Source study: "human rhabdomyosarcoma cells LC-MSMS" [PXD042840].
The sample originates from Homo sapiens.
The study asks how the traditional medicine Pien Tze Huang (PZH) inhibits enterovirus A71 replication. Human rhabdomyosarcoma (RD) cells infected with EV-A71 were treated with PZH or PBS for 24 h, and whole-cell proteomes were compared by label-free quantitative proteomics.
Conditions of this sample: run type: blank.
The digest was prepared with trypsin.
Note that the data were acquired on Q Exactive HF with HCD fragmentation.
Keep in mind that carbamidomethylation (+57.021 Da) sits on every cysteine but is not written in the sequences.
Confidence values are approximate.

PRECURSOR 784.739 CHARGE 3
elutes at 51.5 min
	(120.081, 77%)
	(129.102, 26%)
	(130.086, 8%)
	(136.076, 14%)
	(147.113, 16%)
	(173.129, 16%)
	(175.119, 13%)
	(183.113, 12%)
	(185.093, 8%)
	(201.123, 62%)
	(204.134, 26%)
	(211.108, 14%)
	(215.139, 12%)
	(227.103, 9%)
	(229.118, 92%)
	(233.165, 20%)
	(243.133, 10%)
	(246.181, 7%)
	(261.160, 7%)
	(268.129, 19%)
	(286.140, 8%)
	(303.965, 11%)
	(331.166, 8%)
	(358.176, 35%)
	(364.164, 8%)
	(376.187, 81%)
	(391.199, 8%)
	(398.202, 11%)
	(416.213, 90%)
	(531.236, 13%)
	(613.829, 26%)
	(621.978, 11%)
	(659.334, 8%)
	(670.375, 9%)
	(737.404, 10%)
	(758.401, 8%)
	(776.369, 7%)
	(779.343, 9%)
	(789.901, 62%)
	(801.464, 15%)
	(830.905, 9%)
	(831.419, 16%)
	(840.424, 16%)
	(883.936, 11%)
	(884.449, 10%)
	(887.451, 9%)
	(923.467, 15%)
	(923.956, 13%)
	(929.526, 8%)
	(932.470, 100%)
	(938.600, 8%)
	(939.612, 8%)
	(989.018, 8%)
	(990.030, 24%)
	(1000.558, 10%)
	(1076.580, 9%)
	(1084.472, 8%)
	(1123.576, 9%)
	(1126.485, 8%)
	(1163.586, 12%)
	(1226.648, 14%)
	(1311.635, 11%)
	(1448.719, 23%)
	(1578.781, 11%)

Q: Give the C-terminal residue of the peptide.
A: Lysine [K].

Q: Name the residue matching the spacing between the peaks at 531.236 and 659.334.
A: They sit 128.098 apart, and that matches lysine (K) (residue mass 128.095).

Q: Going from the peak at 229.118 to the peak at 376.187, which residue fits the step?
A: The gap amounts to 147.069; the matching residue is phenylalanine (F) at residue mass 147.068.

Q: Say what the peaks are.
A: y1 147.113, y2 204.134, y4 416.213, y5 531.236, y6 659.334, y7 758.401, y8 887.451, y10 1123.576, y12 1311.635, y15 1578.781, y15^2 789.901, y16^2 840.424, y17^2 883.936, y18^2 932.470, y19^2 989.018, b2 229.118, b3 376.187, y1-H2O 129.102, y1-NH3 130.086, y4-H2O 398.202, y16-H2O^2 831.419, y18-H2O^2 923.467, y18-NH3^2 923.956, b2-H2O 211.108, b3-H2O 358.176, a2 201.123, int PS 185.093, int FL-CO 233.165, int FL 261.160, int PST-H2O 268.129, int PST 286.140, Imm-F 120.081

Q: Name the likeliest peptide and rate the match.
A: EVFLPSTPGLGMHVEVKDPDGK
Match confidence: 0.99